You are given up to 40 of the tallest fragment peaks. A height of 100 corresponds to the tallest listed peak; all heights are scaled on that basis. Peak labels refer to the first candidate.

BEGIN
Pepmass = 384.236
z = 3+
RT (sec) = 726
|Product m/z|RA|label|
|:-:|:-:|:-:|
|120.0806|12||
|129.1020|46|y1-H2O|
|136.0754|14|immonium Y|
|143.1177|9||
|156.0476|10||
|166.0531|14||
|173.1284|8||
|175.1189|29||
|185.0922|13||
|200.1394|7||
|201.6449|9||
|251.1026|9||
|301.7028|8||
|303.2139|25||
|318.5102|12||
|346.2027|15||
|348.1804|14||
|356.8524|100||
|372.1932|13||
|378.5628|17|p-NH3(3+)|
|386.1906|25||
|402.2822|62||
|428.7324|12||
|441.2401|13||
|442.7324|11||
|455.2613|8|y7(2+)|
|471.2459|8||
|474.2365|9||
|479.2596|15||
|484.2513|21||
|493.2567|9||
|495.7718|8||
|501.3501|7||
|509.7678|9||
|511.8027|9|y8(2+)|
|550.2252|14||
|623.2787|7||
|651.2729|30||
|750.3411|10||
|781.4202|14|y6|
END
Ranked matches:
- KLKDYLRSK (90%)
Intensity explained: 16%
Protein match: Vacuolar protein sorting-associated protein 4A (VPS4A, Q9UN37)
Location: 69-77
Precursor neutral mass: 1149.686 Da
Likely interfering peptide: DYRDTVVKR [z=3] - 175.1189 (y1); 303.2139 (y2); 402.2822 (y3); 501.3501 (y4); 550.2252 (b4); 651.2729 (b5); 750.3411 (b6)

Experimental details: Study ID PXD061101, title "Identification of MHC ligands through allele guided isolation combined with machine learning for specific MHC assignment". The sample was sourced from Homo sapiens. Experimental condition: strain: LP-1; material: cell line MHC class I immunopeptides; extract: 50% acetonitrile C18 elution. The peptides were measured without protease digestion. Fragmentation by HCD; spectra measured on Q Exactive.